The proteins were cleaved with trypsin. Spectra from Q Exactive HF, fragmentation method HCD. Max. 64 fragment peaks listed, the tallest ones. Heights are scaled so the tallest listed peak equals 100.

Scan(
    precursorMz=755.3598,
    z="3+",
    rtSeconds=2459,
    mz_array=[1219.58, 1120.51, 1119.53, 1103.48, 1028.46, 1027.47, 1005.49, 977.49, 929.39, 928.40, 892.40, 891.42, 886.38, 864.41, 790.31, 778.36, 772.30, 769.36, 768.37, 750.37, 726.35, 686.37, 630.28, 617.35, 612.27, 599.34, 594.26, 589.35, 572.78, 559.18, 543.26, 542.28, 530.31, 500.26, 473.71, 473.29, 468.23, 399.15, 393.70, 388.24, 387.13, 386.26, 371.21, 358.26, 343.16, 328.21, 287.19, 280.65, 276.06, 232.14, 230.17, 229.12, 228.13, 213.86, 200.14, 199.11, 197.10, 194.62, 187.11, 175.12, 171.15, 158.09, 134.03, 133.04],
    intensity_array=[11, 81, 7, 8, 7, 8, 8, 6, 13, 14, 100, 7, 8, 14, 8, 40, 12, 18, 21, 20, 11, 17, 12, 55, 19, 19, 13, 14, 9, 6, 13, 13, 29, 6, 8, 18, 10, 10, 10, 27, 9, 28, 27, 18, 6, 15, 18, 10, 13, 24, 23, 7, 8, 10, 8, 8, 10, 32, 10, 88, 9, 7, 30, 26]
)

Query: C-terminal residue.
R, arginine.

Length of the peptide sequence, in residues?
It has 19 residues.

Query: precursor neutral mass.
With 1.00728 as the proton mass, (m/z − 1.00728) × 3 = 2263.058 Da.

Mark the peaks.
y1 +R 175.12; y3 +GR 388.24; y3++ 194.62; y5++ +GD 280.65; y7++ +PE 393.70; y8++ +C[Carbamidomethyl] 473.71; y10++ +VV 572.78; b1 +[TMT6plex]-G 287.19; b2 +V 386.26; b3 +S 473.29; b4 +G 530.31; b5 +S 617.35; b7 +C[Carbamidomethyl]N[Deamidated] 892.40; b8 +I 1005.49; b9 +D 1120.51; b10 +V 1219.58; y1-NH3 158.09; y3-NH3 371.21; y5-H2O 542.28; y5-NH3 543.26; y7-H2O 768.37; y7-NH3 769.36; y8-H2O 928.40; y8-NH3 929.39; y9-H2O 1027.47; y9-NH3 1028.46; b5-H2O 599.34; b9-NH3 1103.48; a2 358.26; a5 589.35; a7 864.41; a8 977.49; internal VS 187.11; internal N[Deamidated]I 229.12; internal C[Carbamidomethyl]N[Deamidated] 276.06; internal C[Carbamidomethyl]PE 387.13; internal PEGD 399.15; internal PEGDGR 612.27; Imm-C(cam) 133.04; intact tag 230.17

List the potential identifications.
[TMT6plex]-GVSGSC[Carbamidomethyl]N[Deamidated]IDVVC[Carbamidomethyl]PEGDGRR
Estimated probability: 0.98